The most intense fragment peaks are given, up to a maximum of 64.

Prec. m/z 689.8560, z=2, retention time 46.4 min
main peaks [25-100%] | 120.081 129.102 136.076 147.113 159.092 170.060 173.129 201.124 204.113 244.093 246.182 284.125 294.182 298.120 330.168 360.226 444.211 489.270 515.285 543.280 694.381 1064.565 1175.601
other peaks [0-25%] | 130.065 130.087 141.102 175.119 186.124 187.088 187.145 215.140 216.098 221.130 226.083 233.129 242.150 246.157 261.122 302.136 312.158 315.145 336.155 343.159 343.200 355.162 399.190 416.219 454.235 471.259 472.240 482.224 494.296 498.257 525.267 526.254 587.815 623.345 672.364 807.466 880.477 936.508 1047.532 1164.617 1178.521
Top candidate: WQQEIAETVFK
Assignment confidence: 0.99
Modified residues: none | Elemental formula: C64H95N15O19 | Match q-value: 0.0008 | Neutral mass: 1377.697 Da
Matched peaks: {"120.08": "immonium F", "129.10": "y1-H2O", "130.09": "y1-NH3", "147.11": "y1", "159.09": "immonium W", "284.13": "int AET-H2O", "294.18": "y2", "298.12": "b2-NH3", "302.14": "int AET", "312.16": "int ETV-H2O", "315.15": "b2", "330.17": "int ETV", "494.30": "y4", "587.82": "y10-H2O²⁺", "623.35": "y5", "694.38": "y6", "807.47": "y7", "936.51": "y8", "1047.53": "y9-NH3", "1064.57": "y9", "1175.60": "y10-NH3"}

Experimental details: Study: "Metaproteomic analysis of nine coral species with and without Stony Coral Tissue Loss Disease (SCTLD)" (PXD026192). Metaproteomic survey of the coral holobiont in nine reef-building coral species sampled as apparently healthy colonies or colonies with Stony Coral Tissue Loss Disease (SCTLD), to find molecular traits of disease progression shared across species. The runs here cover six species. Sample conditions: organism: Pseudodiploria strigosa; material: coral nubbin (tissue with skeleton). Digestion: trypsin. Measured on Orbitrap Fusion Lumos.